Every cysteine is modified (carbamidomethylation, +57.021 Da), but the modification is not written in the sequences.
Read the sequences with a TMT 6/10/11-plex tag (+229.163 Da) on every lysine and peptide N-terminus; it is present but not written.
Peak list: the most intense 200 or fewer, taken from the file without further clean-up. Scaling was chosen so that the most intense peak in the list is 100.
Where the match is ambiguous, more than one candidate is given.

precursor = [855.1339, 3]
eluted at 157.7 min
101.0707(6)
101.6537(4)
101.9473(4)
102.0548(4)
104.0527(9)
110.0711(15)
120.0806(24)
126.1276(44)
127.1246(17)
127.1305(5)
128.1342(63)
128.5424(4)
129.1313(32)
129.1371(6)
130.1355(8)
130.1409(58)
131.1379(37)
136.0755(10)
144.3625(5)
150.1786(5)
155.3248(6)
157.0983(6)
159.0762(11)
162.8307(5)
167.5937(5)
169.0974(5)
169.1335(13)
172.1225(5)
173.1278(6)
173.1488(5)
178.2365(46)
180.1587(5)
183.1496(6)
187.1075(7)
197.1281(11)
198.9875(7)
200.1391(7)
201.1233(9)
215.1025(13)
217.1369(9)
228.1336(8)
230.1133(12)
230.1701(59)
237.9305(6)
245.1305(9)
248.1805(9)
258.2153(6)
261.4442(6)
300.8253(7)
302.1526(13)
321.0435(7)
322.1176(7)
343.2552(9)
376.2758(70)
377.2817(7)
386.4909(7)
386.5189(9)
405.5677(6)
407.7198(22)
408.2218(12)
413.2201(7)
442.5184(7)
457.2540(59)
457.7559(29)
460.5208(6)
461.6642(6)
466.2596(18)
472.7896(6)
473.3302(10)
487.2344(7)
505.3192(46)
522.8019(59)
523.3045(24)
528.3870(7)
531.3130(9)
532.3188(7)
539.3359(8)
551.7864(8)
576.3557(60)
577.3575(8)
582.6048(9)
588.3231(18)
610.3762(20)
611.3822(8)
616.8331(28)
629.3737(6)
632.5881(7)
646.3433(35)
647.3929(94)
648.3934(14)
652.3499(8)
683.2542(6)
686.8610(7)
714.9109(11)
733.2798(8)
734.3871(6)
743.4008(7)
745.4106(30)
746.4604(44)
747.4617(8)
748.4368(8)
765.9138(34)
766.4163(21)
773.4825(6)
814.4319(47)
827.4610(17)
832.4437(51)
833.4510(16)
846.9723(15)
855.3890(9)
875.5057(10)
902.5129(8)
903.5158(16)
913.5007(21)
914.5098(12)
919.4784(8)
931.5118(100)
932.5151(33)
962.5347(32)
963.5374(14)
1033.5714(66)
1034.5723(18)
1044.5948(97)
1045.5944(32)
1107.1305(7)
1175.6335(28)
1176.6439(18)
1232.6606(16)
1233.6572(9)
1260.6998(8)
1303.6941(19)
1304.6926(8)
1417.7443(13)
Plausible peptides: {"MGIDVSVLMGANIASEVAAEK": "99%"}
Modified residues: only the fixed ones
Precursor error: -0.2 ppm
Intensity explained: 64%
Measured neutral mass: 2562.380 Da
Assigned peaks: 102.0548 [immonium E]; 104.0527 [immonium M]; 126.1276 [tag reporter]; 127.1246 [tag reporter]; 127.1305 [tag reporter]; 128.1342 [tag reporter]; 129.1313 [tag reporter]; 129.1371 [tag reporter]; 130.1355 [tag reporter]; 130.1409 [tag reporter]; 131.1379 [tag reporter]; 159.0762 [int AS]; 169.0974 [int VS-H2O]; 187.1075 [int VS]; 200.1391 [int NI-CO]; 215.1025 [int DV]; 217.1369 [int LM-CO]; 228.1336 [int NI]; 230.1701 [intact tag]; 245.1305 [int LM]; 302.1526 [int LMG]; 376.2758 [y1]; 377.2817 [y1 isotope]; 505.3192 [y2]; 531.3130 [b3]; 532.3188 [b3 isotope]; 576.3557 [y3]; 577.3575 [y3 isotope]; 646.3433 [b4]; 647.3929 [y4]; 648.3934 [y4 isotope]; 745.4106 [b5]; 746.4604 [y5]; 747.4617 [y5 isotope]; 814.4319 [b6-H2O]; 832.4437 [b6]; 833.4510 [b6 isotope]; 875.5057 [y6]; 903.5158 [a7]; 913.5007 [b7-H2O]; 914.5098 [b7-H2O isotope]; 931.5118 [b7]; 932.5151 [b7 isotope]; 962.5347 [y7]; 963.5374 [y7 isotope]; 1033.5714 [y8]; 1034.5723 [y8 isotope]; 1044.5948 [b8]; 1045.5944 [b8 isotope]; 1175.6335 [b9]; 1176.6439 [b9 isotope]; 1232.6606 [b10]; 1233.6572 [b10 isotope]; 1260.6998 [y10]; 1303.6941 [b11]; 1304.6926 [b11 isotope]; 1417.7443 [b12]

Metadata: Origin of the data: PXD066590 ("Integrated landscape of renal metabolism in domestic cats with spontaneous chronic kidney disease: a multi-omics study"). The analysed material came from Felis catus. Peptides were generated by digestion with trypsin. Mass spectrometer used: Orbitrap Fusion Lumos.